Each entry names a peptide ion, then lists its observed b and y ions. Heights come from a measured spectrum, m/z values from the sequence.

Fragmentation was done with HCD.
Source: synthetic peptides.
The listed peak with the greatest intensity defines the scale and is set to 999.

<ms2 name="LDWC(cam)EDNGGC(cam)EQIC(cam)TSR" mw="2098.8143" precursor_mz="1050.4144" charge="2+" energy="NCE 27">
<MZ>175.119 262.151 363.199 415.198 523.229 575.228 636.313 704.271 764.372 819.298 843.319 893.415 936.359 1053.445 1110.467 1167.488 1281.531 1336.457 1396.558 1464.516 1525.601 1577.599 1685.631</MZ>
<int>146 201 379 134 999 61 415 47 394 135 43 247 306 273 365 667 424 56 500 46 350 66 200</int>
<assignment>"y1" "y2" "y3" "b3" "y4" "b4" "y5" "b5" "y6" "b6" "y14++" "y7" "y15++" "y8" "y9" "y10" "y11" "b11" "y12" "b12" "y13" "b13" "y14"</assignment>
</ms2>

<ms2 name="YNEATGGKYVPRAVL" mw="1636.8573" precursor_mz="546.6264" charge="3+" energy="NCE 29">
<MZ>132.102 231.170 278.114 278.184 407.156 458.309 473.298 478.193 501.808 530.319 555.361 580.843 616.362 654.430 680.883 693.284 737.904 817.493 821.379 945.588 984.442 1002.609 1059.631 1160.679 1231.716</MZ>
<int>56 15 271 41 83 15 30 15 32 172 799 446 498 181 956 12 999 319 33 16 30 44 76 54 10</int>
<assignment>"y1" "y2" "b2" "y5++" "b3" "y4" "y8++" "b4" "y9++" "y10++" "y5" "y11++" "y12++" "y6" "y13++" "b7" "y14++" "y7" "b8" "y8" "b9" "y9" "y10" "y11" "y12"</assignment>
</ms2>

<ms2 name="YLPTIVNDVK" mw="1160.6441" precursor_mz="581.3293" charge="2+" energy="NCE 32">
<MZ>147.113 246.181 277.155 344.205 361.208 374.207 394.729 443.256 475.251 475.255 574.320 687.404 687.408 788.451 885.504</MZ>
<int>157 412 218 9 42 8 12 999 142 142 294 374 374 353 798</int>
<assignment>"y1" "y2" "b2" "y6++" "y3" "b3" "y7++" "y8++" "y4" "b4" "y5" "y6" "b6" "y7" "y8"</assignment>
</ms2>

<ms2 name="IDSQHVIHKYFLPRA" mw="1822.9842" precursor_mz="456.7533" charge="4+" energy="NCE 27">
<MZ>229.118 291.138 343.209 407.884 447.763 460.935 503.621 516.293 526.952 529.791 532.632 570.974 572.835 581.268 603.361 622.369 680.336 684.857 690.899 754.928 766.425 894.520</MZ>
<int>44 6 81 7 127 35 12 56 22 12 226 999 54 10 151 65 31 21 101 8 160 28</int>
<assignment>"b2" "b5++" "y3" "b10+++" "y7++" "y11+++" "y12+++" "y8++" "b13+++" "b9++" "y13+++" "y14+++" "y9++" "b5" "y5" "y10++" "b6" "b11++" "y11++" "y12++" "y6" "y7"</assignment>
</ms2>

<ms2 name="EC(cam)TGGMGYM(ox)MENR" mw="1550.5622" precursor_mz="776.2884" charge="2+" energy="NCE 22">
<MZ>175.119 289.162 290.081 391.128 418.204 448.150 549.245 581.228 631.752 636.212 696.280 856.296 859.344 916.365 1047.406 1104.427 1161.449 1262.496</MZ>
<int>37 196 256 78 190 38 185 73 173 145 344 49 235 999 190 141 265 339</int>
<assignment>"y1" "y2" "b2" "b3" "y3" "b4" "y4" "y10++" "y11++" "b6" "y5" "b8" "y6" "y7" "y8" "y9" "y10" "y11"</assignment>
</ms2>

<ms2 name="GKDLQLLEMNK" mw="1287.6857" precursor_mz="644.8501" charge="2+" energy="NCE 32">
<MZ>147.113 186.124 261.156 301.151 392.196 414.235 521.239 542.293 634.323 655.377 747.407 875.466 897.504 988.550 1028.544 1103.577</MZ>
<int>999 571 609 492 439 181 397 115 454 108 620 328 102 284 102 610</int>
<assignment>"y1" "b2" "y2" "b3" "y3" "b4" "y4" "b5" "y5" "b6" "y6" "y7" "b8" "y8" "b9" "y9"</assignment>
</ms2>

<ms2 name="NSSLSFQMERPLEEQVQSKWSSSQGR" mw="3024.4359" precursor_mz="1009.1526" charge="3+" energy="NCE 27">
<MZ>175.119 202.082 232.140 289.114 402.198 447.231 468.238 489.230 511.754 534.263 575.784 621.295 625.318 689.347 753.868 764.357 807.374 818.390 824.885 888.915 895.398 923.458 935.469 938.449 1001.509 1022.501 1024.440 1045.994 1066.030 1110.042 1131.550 1150.560 1180.542 1195.579 1203.081 1249.628 1269.114 1312.630 1369.172 1377.687 1390.678 1412.688 1519.721 1648.764 1776.822 1875.891</MZ>
<int>92 546 74 136 61 47 95 108 102 151 183 526 197 299 179 77 999 94 54 226 54 321 246 219 402 502 93 168 172 112 428 529 251 378 164 202 454 991 250 75 95 206 97 132 62 105</int>
<assignment>"y1" "b2" "y2" "b3" "b4" "y4" "y8++" "b5" "y9++" "y5" "y10++" "y6" "y11++" "y12++" "y13++" "b7" "y7" "y14++" "b14++" "b15++" "b8" "y16++" "y8" "b16++" "y17++" "y9" "b9" "b18++" "y18++" "b19++" "y19++" "y10" "b10" "y20++" "b20++" "y11" "y21++" "y22++" "y23++" "y12" "b12" "y24++" "b13" "b14" "b15" "b16"</assignment>
</ms2>

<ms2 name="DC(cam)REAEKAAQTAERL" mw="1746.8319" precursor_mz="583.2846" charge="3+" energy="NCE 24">
<MZ>132.102 276.065 288.203 359.198 417.246 432.166 445.195 480.714 488.283 494.283 516.232 558.804 561.209 580.262 589.330 594.323 630.786 632.246 658.844 666.304 717.389 730.825 761.288 788.426 808.876 859.463 889.383</MZ>
<int>185 49 87 80 144 48 151 999 320 156 599 46 73 283 934 110 125 142 74 100 615 91 494 631 108 323 251</int>
<assignment>"y1" "b2" "y2" "y6++" "y3" "b3" "b7++" "b8++" "y4" "y9++" "b9++" "y10++" "b4" "b10++" "y5" "y11++" "b11++" "b5" "y12++" "b12++" "y6" "b13++" "b6" "y7" "b14++" "y8" "b7"</assignment>
</ms2>

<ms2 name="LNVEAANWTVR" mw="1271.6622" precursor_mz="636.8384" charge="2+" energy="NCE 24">
<MZ>175.119 228.134 274.187 327.203 338.182 375.235 456.245 473.741 523.275 527.282 561.314 580.296 598.320 675.357 712.362 746.394 817.432 898.442 946.474 999.489 1045.542 1098.558 1159.585</MZ>
<int>97 999 64 327 4 139 167 12 171 88 133 57 54 286 28 483 757 23 867 14 556 8 47</int>
<assignment>"y1" "b2" "y2" "b3" "y5++" "y3" "b4" "y8++" "y9++" "b5" "y4" "y10++" "b6" "y5" "b7" "y6" "y7" "b8" "y8" "b9" "y9" "b10" "y10"</assignment>
</ms2>

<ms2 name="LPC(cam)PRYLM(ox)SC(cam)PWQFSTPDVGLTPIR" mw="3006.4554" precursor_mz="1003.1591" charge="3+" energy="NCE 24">
<MZ>371.175 385.256 484.282 486.303 647.791 656.409 755.477 789.357 853.386 857.452 926.920 967.557 970.436 1020.960 1068.605 1155.637 1294.574 1302.705 1430.764 1577.706</MZ>
<int>69 145 143 78 78 160 118 78 314 164 227 999 110 83 199 386 217 412 188 91</int>
<assignment>"b3" "y3" "y9++" "y4" "b10++" "y6" "y7" "b12++" "b13++" "y15++" "b14++" "y9" "b15++" "b16++" "y10" "y11" "b10" "y12" "y13" "b12"</assignment>
</ms2>

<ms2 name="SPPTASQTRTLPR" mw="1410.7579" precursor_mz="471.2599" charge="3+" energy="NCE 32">
<MZ>175.119 185.092 272.172 282.145 372.230 383.193 385.256 454.230 479.775 486.303 515.294 565.817 570.804 614.344 662.870 958.543 1029.580</MZ>
<int>11 58 9 3 2 1 3 1 14 7 49 133 16 999 9 1 1</int>
<assignment>"y1" "b2" "y2" "b3" "y6++" "b4" "y3" "b5" "y8++" "y4" "y9++" "y10++" "b11++" "y11++" "y12++" "y8" "y9"</assignment>
</ms2>

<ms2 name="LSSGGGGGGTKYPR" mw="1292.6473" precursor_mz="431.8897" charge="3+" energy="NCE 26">
<MZ>175.119 201.123 272.172 361.203 389.714 418.225 435.235 446.735 475.246 503.757 547.273 560.275 563.330 590.789 630.284 664.378 721.399 778.421 835.442 892.464 949.485 1006.506</MZ>
<int>15 141 83 2 24 50 68 119 215 423 999 2 29 739 6 14 23 36 38 28 23 21</int>
<assignment>"y1" "b2" "y2" "y6++" "y7++" "y8++" "y3" "y9++" "y10++" "y11++" "y12++" "b13++" "y4" "y13++" "b9" "y5" "y6" "y7" "y8" "y9" "y10" "y11"</assignment>
</ms2>